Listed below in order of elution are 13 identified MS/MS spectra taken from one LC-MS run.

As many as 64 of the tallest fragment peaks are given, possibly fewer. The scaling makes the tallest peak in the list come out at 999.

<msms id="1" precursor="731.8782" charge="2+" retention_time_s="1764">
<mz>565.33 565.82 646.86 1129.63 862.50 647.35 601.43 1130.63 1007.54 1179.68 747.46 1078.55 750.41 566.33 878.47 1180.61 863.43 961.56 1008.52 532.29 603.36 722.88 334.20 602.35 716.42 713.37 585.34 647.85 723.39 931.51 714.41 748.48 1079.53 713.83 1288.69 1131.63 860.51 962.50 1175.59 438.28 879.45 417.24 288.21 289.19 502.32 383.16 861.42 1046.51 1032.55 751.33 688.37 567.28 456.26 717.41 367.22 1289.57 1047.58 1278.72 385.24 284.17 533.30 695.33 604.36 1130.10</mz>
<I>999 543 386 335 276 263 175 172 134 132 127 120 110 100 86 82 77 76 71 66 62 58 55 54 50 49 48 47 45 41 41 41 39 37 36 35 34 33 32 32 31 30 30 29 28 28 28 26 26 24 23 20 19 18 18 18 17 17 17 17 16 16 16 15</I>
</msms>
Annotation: {"b3": 334.20, "b5": 502.32, "y11^2+": 565.33, "b6": 601.43, "b6 iso1": 602.35, "y12^2+": 646.86, "a7": 688.37, "b7": 716.42, "b7 iso1": 717.41, "prec-H2O^2+": 722.88, "y7": 747.46, "y7 iso1": 748.48, "y8": 862.50, "y8 iso1": 863.43, "y9": 961.56, "y9 iso1": 962.50, "y10": 1032.55, "y11": 1129.63, "b13": 1288.69, "b13 iso1": 1289.57}
Putative peptide: GIYPAVDPLSSTSR
Conf.: almost certain, 99%
Protein: ATP synthase subunit beta (atpD, B7GTZ3)
Precursor neutral mass: 1461.742 Da
Order taken from the database: G1-I2, P8-S13

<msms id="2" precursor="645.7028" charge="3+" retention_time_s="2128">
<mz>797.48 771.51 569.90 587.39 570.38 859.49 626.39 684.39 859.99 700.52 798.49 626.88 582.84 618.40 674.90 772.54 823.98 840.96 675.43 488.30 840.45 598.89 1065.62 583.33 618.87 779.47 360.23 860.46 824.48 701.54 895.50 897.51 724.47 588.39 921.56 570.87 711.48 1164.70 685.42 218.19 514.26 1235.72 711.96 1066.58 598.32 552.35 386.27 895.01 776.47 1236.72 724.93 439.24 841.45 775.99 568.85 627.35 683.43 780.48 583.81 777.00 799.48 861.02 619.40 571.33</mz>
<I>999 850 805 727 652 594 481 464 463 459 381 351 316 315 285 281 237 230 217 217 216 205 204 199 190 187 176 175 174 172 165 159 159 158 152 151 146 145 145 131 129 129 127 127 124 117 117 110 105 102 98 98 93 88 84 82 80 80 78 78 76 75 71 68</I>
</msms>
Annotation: {"y2": 218.19, "y4": 360.23, "y8^2+": 386.27, "y5": 488.30, "b5": 514.26, "y13^2+": 569.90, "b6": 571.33, "b13^2+": 582.84, "y6": 587.39, "y6 iso1": 588.39, "b14^2+": 618.40, "y14^2+": 626.39, "b15^2+": 674.90, "b7": 684.39, "b7 iso1": 685.42, "y7": 700.52, "y7 iso1": 701.54, "y16^2+": 711.48, "b16^2+": 724.47, "y8": 771.51, "y8 iso1": 772.54, "y17^2+": 775.99, "b8-H2O or b17-H2O^2+": 779.47, "b8": 797.48, "b8 iso1": 798.49, "b18^2+": 823.98, "y18^2+": 840.96, "b19^2+": 859.49, "b20^2+": 895.01, "y19^2+": 897.51, "b12": 1065.62, "b12 iso1": 1066.58, "b13": 1164.70, "b14": 1235.72, "b14 iso1": 1236.72}
Putative peptide: AAIEEGLLPGGGVALVQAAAK
Conf.: almost certain, 99%
Protein: Chaperonin GroEL (groEL, B7GPR8)
Precursor neutral mass: 1934.087 Da
Order taken from the database: P9-G12

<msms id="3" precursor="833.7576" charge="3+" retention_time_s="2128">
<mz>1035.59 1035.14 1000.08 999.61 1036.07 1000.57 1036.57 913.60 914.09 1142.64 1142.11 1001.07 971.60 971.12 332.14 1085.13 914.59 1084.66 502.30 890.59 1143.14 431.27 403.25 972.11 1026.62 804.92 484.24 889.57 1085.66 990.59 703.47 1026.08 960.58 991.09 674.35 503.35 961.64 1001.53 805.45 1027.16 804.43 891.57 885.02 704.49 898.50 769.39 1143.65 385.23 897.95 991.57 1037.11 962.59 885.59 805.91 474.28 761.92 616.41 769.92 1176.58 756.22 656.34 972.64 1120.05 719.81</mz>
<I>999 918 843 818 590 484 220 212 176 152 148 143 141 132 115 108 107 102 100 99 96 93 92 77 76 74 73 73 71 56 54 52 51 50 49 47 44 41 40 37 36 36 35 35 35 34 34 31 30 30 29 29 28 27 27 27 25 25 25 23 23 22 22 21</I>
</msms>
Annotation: {"b3": 332.14, "a4": 403.25, "b4": 431.27, "b5-H2O": 484.24, "b5": 502.30, "b7-H2O": 656.34, "b7": 674.35, "y17^2+": 885.02, "y18^2+": 913.60, "y19^2+": 971.12, "y20^2+": 999.61, "y21^2+": 1035.14, "y22^2+": 1084.66, "y23^2+": 1142.11}
Putative peptide: TDDVAGDGTTTATVLAQSLVHEGLK
Conf.: highly likely, 90%
Protein: Chaperonin GroEL (groEL, B7GPR8)
Precursor neutral mass: 2498.251 Da
Order taken from the database: T1-D2, T9-K25

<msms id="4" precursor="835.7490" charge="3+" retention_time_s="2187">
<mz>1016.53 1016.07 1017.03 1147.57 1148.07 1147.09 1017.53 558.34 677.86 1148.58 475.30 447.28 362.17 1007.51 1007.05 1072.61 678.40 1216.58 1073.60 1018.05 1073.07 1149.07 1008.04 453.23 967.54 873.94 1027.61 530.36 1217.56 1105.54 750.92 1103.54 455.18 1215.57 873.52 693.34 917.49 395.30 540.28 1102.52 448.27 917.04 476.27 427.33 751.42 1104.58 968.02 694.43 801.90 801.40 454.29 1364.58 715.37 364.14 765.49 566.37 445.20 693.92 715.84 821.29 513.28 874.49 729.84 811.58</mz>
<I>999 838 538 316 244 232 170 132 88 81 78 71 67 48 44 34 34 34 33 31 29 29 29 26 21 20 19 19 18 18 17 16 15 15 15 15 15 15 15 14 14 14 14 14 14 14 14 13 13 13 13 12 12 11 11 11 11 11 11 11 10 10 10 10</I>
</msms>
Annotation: {"b3": 362.17, "b4": 475.30, "b4 iso1": 476.27, "y20^3+": 677.86, "y19^2+": 967.54, "y20-H2O^2+": 1007.05, "y20^2+": 1016.07, "y21^2+": 1072.61, "y22^2+": 1147.09}
Putative peptide: LVC[+45.9877]IPTSSGTGSEVTPFAVITDHK
Conf.: highly likely, 90%
Protein: Aldehyde-alcohol dehydrogenase (Blon_2241, B7GNE4)
Precursor neutral mass: 2504.225 Da

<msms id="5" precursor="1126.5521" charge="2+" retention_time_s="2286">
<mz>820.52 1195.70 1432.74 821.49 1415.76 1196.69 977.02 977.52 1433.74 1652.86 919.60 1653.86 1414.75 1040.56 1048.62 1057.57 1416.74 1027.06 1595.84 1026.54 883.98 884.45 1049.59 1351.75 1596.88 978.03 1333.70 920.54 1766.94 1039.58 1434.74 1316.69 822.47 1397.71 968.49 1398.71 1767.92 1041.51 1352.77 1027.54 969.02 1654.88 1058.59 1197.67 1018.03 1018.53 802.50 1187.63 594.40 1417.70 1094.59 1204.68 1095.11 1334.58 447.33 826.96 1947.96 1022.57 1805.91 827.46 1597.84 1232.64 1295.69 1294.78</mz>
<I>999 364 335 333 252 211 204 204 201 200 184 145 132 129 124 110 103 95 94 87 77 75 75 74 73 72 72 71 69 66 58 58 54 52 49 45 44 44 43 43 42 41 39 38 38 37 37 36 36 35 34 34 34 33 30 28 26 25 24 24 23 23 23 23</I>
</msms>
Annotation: {"y5": 447.33, "y6": 594.40, "y8-H2O": 802.50, "y8": 820.52, "y8 iso1": 821.49, "y16^2+": 826.96, "y17^2+": 883.98, "b8-NH3": 884.45, "y9": 919.60, "y9 iso1": 920.54, "y18^2+": 977.02, "y19^2+": 1026.54, "b10-H2O": 1039.58, "b10-NH3": 1040.56, "b10-NH3 iso1": 1041.51, "y10": 1048.62, "y10 iso1": 1049.59, "b10": 1057.57, "b10 iso1": 1058.59, "b11-NH3": 1187.63, "y11": 1195.70, "y11 iso1": 1196.69, "b11": 1204.68, "y12": 1294.78, "y12 iso1": 1295.69, "b12-NH3": 1316.69, "y13": 1351.75, "y13 iso1": 1352.77, "b13-H2O": 1414.75, "b13-NH3": 1415.76, "b13-NH3 iso1": 1416.74, "b13": 1432.74, "b13 iso1": 1433.74, "y15": 1595.84, "y15 iso1": 1596.88, "y16": 1652.86, "y16 iso1": 1653.86, "y17": 1766.94, "y17 iso1": 1767.92, "b16": 1805.91, "b18": 1947.96}
Putative peptide: TVVWNGPM[Oxidation]GVFEVPEFAAGTK
Conf.: almost certain, 98%
Protein: Phosphoglycerate kinase (pgk, B7GQU7)
Precursor neutral mass: 2251.090 Da
Order taken from the database: T1-V2, P7-M8, P14-E15, G19-K21

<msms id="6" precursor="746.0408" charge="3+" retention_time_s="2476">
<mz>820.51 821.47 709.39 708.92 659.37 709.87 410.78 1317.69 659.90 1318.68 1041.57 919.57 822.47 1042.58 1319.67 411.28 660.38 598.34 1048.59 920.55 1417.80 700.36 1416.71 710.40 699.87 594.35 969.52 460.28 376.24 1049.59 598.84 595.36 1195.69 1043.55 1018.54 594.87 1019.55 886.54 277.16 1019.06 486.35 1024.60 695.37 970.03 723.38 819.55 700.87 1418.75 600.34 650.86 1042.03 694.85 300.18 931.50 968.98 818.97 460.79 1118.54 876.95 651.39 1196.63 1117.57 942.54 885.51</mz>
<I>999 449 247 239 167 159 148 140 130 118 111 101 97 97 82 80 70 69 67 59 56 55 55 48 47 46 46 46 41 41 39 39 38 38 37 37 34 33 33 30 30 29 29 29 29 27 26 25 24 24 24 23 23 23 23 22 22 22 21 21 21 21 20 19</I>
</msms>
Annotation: {"b3": 300.18, "y4": 376.24, "y8^2+": 410.78, "y9^2+": 460.28, "b4": 486.35, "y6": 594.35, "b11^2+": 594.87, "y11^2+": 598.34, "b5": 600.34, "b12^2+": 659.37, "b13-H2O^2+": 699.87, "b13^2+": 708.92, "y7": 723.38, "y16^2+": 818.97, "y8": 820.51, "y8 iso1": 821.47, "b8": 885.51, "b16-H2O^2+": 886.54, "y9": 919.57, "y9 iso1": 920.55, "b9": 942.54, "y18^2+": 968.98, "y19^2+": 1018.54, "b10": 1041.57, "y10": 1048.59, "y10 iso1": 1049.59, "y11": 1195.69, "y11 iso1": 1196.63, "b12": 1317.69, "b12 iso1": 1318.68, "b13": 1416.71, "b13 iso1": 1417.80}
Putative peptide: TVVWNGPMGVFEVPEFAAGTK
Conf.: almost certain, 99%
Protein: Phosphoglycerate kinase (pgk, B7GQU7)
Precursor neutral mass: 2235.101 Da
Order taken from the database: T1-V2, G6-M8, F16-A17, A18-K21

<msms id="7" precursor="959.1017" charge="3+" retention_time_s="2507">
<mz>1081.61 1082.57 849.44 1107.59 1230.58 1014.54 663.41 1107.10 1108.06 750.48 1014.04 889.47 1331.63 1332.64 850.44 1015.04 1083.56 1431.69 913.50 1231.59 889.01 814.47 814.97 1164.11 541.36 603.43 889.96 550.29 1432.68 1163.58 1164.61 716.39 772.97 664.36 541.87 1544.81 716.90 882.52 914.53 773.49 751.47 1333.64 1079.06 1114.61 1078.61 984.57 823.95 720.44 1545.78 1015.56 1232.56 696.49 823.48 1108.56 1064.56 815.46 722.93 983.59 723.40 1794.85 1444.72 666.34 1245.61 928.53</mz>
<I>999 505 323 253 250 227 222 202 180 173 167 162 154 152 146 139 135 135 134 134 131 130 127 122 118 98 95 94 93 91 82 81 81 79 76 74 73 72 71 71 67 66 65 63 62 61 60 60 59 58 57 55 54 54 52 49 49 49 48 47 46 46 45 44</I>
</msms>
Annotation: {"y9^2+": 541.36, "b5": 550.29, "y5": 603.43, "b6": 663.41, "b6 iso1": 664.36, "y11^2+": 666.34, "b14^2+": 716.39, "b7": 720.44, "y12^2+": 722.93, "y6": 750.48, "y6 iso1": 751.47, "b16-H2O^2+": 814.47, "b16^2+": 823.48, "b8": 849.44, "b8 iso1": 850.44, "b17-H2O^2+": 889.01, "y7": 913.50, "y7 iso1": 914.53, "b9-H2O": 928.53, "y8": 984.57, "y18^2+": 1014.04, "y9-NH3": 1064.56, "y19^2+": 1078.61, "y9": 1081.61, "y9 iso1": 1082.57, "y20^2+": 1107.10, "y21^2+": 1163.58, "y10": 1230.58, "y10 iso1": 1231.59, "y11": 1331.63, "b14": 1431.69, "b14 iso1": 1432.68, "y12": 1444.72, "b15": 1544.81, "b15 iso1": 1545.78, "b17": 1794.85}
Putative peptide: DAEAYLGEPVTDAVITC[+45.9877]PAYFNDAQR
Conf.: highly likely, 90%
Protein: Chaperone protein DnaK (dnaK, B7GT47)
Precursor neutral mass: 2874.283 Da

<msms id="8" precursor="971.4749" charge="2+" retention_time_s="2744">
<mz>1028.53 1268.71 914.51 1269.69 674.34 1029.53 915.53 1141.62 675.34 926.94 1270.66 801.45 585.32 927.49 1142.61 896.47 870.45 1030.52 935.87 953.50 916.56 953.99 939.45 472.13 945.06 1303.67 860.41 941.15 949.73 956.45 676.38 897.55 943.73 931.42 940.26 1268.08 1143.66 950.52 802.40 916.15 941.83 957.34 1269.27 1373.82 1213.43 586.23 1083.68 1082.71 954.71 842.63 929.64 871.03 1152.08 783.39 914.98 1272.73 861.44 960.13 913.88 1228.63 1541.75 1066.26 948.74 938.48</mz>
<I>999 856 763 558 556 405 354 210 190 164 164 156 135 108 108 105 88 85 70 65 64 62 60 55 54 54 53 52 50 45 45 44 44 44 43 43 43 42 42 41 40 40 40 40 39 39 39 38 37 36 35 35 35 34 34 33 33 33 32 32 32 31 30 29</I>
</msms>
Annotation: {"y7": 674.34, "y7 iso1": 675.34, "b8-H2O": 783.39, "b8": 801.45, "b8 iso1": 802.40, "y8": 860.41, "y8 iso1": 861.44, "b9-H2O": 896.47, "b9-H2O iso1": 897.55, "b9": 914.51, "y9": 931.42, "y10": 1028.53, "y10 iso1": 1029.53, "b11": 1082.71, "y11": 1141.62, "y11 iso1": 1142.61, "b12": 1268.71, "y12": 1272.73, "y13": 1373.82, "y15": 1541.75}
Putative peptide: ALESPATMLPAWDPMGALA
Conf.: highly likely, 90%
Protein: Aminopeptidase (Blon_0356, B7GMX4)
Precursor neutral mass: 1940.935 Da
Order taken from the database: A1-S4, P5-A6, D13-A19

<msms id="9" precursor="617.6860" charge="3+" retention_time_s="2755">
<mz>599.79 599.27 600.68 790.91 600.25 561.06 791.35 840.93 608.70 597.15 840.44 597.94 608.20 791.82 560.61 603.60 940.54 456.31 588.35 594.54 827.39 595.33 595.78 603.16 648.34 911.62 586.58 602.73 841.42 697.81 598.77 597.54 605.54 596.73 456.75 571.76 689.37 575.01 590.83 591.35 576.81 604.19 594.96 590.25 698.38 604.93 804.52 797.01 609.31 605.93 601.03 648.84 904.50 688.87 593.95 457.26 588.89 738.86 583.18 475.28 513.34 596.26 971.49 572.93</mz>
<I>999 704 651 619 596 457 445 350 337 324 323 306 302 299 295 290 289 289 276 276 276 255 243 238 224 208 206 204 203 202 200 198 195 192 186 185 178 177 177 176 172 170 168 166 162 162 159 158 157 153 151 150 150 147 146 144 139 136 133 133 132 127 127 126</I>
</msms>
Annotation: {"y8^2+": 456.31, "y4": 475.28, "y5": 588.35, "b13^2+": 688.87, "b8": 827.39, "y8": 911.62, "b9": 940.54}
Putative peptide: GAMDPIELLPILIQTAR
Conf.: highly likely, 90%
Protein: non-specific serine/threonine protein kinase (Blon_0078, B7GSN0)
Precursor neutral mass: 1850.036 Da
Order taken from the database: G1-L8, P10-L12, Q14-R17

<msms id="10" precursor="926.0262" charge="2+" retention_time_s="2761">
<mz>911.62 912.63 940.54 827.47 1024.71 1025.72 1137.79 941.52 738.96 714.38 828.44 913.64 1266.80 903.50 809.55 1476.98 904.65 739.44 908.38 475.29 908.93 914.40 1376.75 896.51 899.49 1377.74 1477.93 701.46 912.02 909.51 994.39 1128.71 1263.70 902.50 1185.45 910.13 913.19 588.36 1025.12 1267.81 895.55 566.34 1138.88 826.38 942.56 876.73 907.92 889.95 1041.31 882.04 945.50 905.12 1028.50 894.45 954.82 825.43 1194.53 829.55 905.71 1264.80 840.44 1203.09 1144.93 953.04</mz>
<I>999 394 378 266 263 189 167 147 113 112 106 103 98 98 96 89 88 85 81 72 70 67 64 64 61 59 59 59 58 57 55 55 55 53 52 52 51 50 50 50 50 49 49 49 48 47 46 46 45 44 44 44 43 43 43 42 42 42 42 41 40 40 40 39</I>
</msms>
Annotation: {"y4": 475.29, "y5": 588.36, "y6": 701.46, "b7": 714.38, "y13^2+": 738.96, "b8-H2O": 809.55, "b8": 827.47, "b8 iso1": 828.44, "y8": 911.62, "b9": 940.54, "b9 iso1": 941.52, "y9": 1024.71, "y10": 1137.79, "y10 iso1": 1138.88, "b12": 1263.70, "b12 iso1": 1264.80, "y11": 1266.80, "y11 iso1": 1267.81, "b13": 1376.75, "b13 iso1": 1377.74, "y13": 1476.98, "y13 iso1": 1477.93}
Putative peptide: GAMDPIELLPILIQTAR
Conf.: almost certain, 99%
Protein: non-specific serine/threonine protein kinase (Blon_0078, B7GSN0)
Precursor neutral mass: 1850.038 Da
Order taken from the database: G1-D4, P5-I6, P10-I11, Q14-R17

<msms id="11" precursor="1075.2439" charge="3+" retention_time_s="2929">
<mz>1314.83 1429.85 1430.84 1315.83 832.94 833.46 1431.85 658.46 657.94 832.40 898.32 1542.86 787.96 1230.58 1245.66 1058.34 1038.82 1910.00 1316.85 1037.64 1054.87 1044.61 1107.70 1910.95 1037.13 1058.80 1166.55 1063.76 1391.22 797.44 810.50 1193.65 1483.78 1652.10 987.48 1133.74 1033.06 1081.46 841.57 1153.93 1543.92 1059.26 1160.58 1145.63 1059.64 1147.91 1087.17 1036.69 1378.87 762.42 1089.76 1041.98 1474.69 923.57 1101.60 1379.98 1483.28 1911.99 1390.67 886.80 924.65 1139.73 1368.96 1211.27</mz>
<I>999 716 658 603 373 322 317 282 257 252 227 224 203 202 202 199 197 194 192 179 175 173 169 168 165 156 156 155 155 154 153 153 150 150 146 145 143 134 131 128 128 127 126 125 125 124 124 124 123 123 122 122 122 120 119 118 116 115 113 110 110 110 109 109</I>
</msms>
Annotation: {"y12^2+": 657.94, "b15^2+": 762.42, "b8": 810.50, "b17^2+": 841.57, "b18^2+": 898.32, "b9": 923.57, "b10": 1036.69, "b11-H2O": 1089.76, "b11": 1107.70, "b24-H2O^2+": 1211.27, "y12": 1314.83, "y12 iso1": 1315.83, "b27^2+": 1390.67, "y13": 1429.85, "y13 iso1": 1430.84, "y14": 1542.86, "y14 iso1": 1543.92, "b19": 1910.00, "b19 iso1": 1910.95}
Putative peptide: ALATNPEILLADEATSALDPETTTEVLALLK
Conf.: highly likely, 90%
Protein: Methionine import ATP-binding protein MetN (metN, Q8G5P8)
Precursor neutral mass: 3222.710 Da
Order taken from the database: A1-I8, D12-T15, S16-A17, P20-L27, A28-K31

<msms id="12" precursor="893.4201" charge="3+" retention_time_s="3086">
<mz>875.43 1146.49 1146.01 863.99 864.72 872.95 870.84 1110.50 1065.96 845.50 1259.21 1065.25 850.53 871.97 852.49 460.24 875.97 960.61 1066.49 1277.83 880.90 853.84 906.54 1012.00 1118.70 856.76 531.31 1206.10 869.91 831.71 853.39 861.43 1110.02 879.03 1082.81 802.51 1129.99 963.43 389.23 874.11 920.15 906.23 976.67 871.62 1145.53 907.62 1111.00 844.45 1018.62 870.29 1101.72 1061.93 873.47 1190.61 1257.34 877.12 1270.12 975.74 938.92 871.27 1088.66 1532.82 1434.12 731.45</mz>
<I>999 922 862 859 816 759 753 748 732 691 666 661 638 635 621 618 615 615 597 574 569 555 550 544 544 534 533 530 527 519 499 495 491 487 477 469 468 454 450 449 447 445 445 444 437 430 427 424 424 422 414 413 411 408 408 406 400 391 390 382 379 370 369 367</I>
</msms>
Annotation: {"y3": 389.23, "y4": 460.24, "y5": 531.31, "y7": 731.45, "y17^2+": 844.45, "y9": 873.47, "b18^2+": 938.92, "b22^2+": 1110.02, "b23^2+": 1145.53, "y12": 1146.49}
Putative peptide: IWAIC[+45.9877]GEGDIEEGISGEAASLAANQK
Conf.: highly likely, 90%
Protein: Transketolase (Blon_1096, B7GQV6)
Precursor neutral mass: 2677.238 Da

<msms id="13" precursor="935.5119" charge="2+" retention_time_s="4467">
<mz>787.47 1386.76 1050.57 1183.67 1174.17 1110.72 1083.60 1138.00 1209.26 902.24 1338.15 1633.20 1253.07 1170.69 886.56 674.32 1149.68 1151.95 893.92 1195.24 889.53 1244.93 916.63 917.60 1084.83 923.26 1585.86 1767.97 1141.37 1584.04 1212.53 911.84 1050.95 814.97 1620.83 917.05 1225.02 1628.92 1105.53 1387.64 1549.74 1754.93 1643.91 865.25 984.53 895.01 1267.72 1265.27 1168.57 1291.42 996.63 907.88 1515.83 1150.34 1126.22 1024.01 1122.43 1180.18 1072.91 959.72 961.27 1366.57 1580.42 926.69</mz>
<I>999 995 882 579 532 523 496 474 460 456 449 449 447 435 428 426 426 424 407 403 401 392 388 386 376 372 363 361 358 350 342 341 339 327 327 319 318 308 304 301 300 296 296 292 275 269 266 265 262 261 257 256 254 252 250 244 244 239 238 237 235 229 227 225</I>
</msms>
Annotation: {"y6": 674.32, "y7": 787.47, "y15^2+": 814.97, "y8": 886.56, "prec-H2O^2+": 926.69, "b9": 984.53, "b10": 1083.60, "b12": 1267.72, "y13": 1386.76, "y13 iso1": 1387.64, "y14": 1515.83, "y15": 1628.92}
Putative peptide: IQIEGDTNLVLAEDVLK
Conf.: highly likely, 90%
Protein: Transketolase (Blon_1096, B7GQV6)
Precursor neutral mass: 1869.009 Da
Order taken from the database: I1-Q2, G5-L9, E13-K17

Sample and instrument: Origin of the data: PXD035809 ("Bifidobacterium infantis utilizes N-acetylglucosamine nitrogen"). The study's record names Bifidobacterium longum subsp. infantis and Bifidobacterium longum subsp. infantis ATCC 15697 = JCM 1222 = DSM 20088. The study tests whether Bifidobacterium longum subsp. infantis can use the nitrogen in N-acetylglucosamine (NAG), an amino sugar residue of human milk oligosaccharides, as a nitrogen source. The type strain was grown in modified MRS with complex nitrogen, L-cysteine only, or L-cysteine plus NAG, in triplicate. Some cultures carried 15N-labeled NAG or 15N-labeled L-cysteine so that incorporation into the proteome could be tracked and compared. Mid-exponential cell pellets, PBS-washed, lysed in SDS and sonicated; S-Trap reduction, alkylation and trypsin digestion; ZipTip C18 cleanup; Easy-nLC 1000 nanoLC on Orbitrap Fusion, label-free, PEAKS search with 15N as a variable modification. Sample details: strain: ATCC 15697 (UMA 272); material: cells; medium: modified MRS with L-cysteine 0.03% only; time: mid-exponential phase. For digestion, trypsin was used. The instrument was Orbitrap Fusion. Expect fragment mass errors of up to 0.5 m/z.